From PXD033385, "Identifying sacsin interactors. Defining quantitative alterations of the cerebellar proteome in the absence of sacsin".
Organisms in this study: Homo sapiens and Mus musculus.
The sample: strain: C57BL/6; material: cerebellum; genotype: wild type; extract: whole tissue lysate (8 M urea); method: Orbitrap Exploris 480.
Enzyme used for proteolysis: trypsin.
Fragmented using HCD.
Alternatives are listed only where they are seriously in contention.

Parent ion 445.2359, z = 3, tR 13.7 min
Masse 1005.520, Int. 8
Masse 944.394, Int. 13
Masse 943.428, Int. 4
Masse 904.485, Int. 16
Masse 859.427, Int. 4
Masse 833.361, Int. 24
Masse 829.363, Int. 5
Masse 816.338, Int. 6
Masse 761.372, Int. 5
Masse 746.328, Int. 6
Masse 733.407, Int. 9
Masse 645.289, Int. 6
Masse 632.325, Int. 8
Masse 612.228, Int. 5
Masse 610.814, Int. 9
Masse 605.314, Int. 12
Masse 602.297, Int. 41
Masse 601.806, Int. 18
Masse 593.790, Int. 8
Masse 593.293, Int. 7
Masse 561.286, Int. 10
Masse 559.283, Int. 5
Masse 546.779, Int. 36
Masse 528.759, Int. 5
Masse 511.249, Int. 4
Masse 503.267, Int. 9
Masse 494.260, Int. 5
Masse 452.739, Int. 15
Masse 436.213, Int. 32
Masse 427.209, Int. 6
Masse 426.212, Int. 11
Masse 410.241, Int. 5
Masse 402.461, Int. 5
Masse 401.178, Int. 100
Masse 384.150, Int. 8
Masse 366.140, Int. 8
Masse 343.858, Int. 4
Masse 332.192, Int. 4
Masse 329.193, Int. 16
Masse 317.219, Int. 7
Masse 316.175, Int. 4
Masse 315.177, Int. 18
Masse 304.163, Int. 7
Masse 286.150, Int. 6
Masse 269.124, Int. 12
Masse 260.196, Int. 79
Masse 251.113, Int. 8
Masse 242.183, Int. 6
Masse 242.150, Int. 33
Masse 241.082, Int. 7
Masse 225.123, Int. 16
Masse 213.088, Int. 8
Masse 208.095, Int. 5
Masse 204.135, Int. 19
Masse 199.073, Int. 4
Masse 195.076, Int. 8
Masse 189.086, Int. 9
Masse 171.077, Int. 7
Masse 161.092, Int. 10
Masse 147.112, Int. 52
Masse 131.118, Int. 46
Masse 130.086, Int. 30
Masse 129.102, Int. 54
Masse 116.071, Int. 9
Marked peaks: 147.112 is y1 +K; 260.196 is y2 +L; 605.314 is y5 +TED; 733.407 is y6 +K; 452.739 is y8 2+ +GN; 1005.520 is y9 +T; 503.267 is y9 2+; 546.779 is y10 2+ +S; 610.814 is y11 2+ +Q; 242.150 is b2 +LQ; 129.102 is y1-H2O; 130.086 is y1-NH3; 494.260 is y9-H2O 2+; 601.806 is y11-H2O 2+; 602.297 is y11-NH3 2+; 225.123 is b2-NH3; 161.092 is internal ST-CO; 171.077 is internal ST-H2O; 189.086 is internal ST
Rank 1: LQSTGNKTEDLK
Match probability: 99%
Modified residues: none; Theoretical neutral mass: 1332.6885 Da; Precursor error: -2.0 ppm; Bonds covered: 8 of 11; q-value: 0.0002